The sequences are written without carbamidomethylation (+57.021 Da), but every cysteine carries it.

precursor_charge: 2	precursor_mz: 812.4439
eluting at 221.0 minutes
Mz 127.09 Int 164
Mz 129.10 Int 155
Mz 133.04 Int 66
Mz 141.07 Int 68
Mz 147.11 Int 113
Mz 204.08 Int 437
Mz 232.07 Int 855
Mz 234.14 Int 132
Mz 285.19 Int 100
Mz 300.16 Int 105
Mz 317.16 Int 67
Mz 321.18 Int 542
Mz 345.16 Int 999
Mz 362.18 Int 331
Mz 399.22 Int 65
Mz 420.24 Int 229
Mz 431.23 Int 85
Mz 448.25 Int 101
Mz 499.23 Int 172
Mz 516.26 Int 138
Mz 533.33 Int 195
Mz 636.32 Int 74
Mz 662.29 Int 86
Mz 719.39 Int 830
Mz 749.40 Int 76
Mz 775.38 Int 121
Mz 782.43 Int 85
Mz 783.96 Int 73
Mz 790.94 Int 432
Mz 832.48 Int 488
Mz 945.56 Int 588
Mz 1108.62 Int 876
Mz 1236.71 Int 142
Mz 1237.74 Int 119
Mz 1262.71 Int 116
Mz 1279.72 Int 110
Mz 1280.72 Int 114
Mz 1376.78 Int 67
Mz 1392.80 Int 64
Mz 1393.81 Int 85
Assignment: CALK[Carbamyl]YLIGELVSSK (99%)
Formula: C72H122N18O22S; Monoisotopic mass: 1622.8702 Da; Intensity explained: 82%; Precursor neutral mass: 1622.873 Da; Residues whose order the peaks leave open: C1-A2, G8-E9
Annotated peaks: 129.10 -> y1-18, 133.04 -> a1, 147.11 -> y1, 204.08 -> a2, 232.07 -> b2, 234.14 -> y2, 285.19 -> LK[Carbamyl] internal, 300.16 -> IGE internal, 317.16 -> a3, 321.18 -> y3, 345.16 -> b3, 399.22 -> GELV internal, 420.24 -> y4, 448.25 -> LK[Carbamyl]Y internal, 499.23 -> b4-17, 516.26 -> b4, 533.33 -> y5, 662.29 -> b5-17, 719.39 -> y7, 775.38 -> b6-17, 832.48 -> y8, 945.56 -> y9, 1108.62 -> y10, 1262.71 -> y11-17, 1279.72 -> y11, 1280.72 -> y11 M+1, 1392.80 -> y12, 1393.81 -> y12 M+1

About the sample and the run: The sample comes from Homo sapiens. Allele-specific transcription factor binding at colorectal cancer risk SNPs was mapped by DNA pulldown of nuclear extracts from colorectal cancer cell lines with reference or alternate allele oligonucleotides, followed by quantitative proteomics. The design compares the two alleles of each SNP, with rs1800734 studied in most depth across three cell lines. Recorded for this sample: strain: LoVo. Protease for the digest: trypsin. Peptides were fragmented with HCD.